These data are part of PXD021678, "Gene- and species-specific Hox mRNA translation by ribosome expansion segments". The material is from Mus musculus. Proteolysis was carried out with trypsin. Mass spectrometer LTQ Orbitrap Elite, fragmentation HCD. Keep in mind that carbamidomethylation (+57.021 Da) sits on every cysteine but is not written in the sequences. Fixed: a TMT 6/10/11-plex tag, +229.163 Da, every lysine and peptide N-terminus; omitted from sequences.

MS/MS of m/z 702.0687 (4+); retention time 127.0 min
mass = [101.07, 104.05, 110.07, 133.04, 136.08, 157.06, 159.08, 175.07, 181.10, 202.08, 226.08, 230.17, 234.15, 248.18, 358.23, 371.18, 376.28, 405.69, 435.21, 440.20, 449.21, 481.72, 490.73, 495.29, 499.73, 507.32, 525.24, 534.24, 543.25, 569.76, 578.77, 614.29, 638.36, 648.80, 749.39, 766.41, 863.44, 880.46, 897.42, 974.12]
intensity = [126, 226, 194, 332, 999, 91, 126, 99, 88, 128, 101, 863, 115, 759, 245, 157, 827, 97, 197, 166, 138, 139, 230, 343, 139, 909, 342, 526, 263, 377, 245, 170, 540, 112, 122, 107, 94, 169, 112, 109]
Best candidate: QHMDS[Dehydrated]STSAASSSNYCNQMMK
Match confidence: 50%
Also possible: QHMD[Dehydrated]SSTSAASSSNYCNQMMK - 30%; QHMDSS[Dehydrated]TSAASSSNYCNQMMK - 10%; another sequence or form - 10%
The doubt is over which residue is modified.
Protein match: Ribonuclease pancreatic (RNASE1, P61823) | Observed mass: 2804.246 Da
Assigned peaks, assuming the first: immonium Q 101.07, immonium M 104.05, immonium H 110.07, immonium C(cam) 133.04, immonium Y 136.08, internal S[Dehydrated]S 157.06, internal SA 159.08, internal SS 175.07, internal SN 202.08, tag ion 230.17, b(1) 358.23, b(4)++ 371.18, y(1) 376.28, b(5)++ 405.69, b(6)-H2O++ 440.20, b(6)++ 449.21, b(7)-H2O++ 490.73, b(2) 495.29, b(7)++ 499.73, y(2) 507.32, b(8)-H2O++ 534.24, b(8)++ 543.25, b(9)-H2O++ 569.76, b(9)++ 578.77, b(10)++ 614.29, y(3) 638.36, b(11)-H2O++ 648.80, y(4)-NH3 749.39, y(5)-NH3 863.44, y(5) 880.46, b(6) 897.42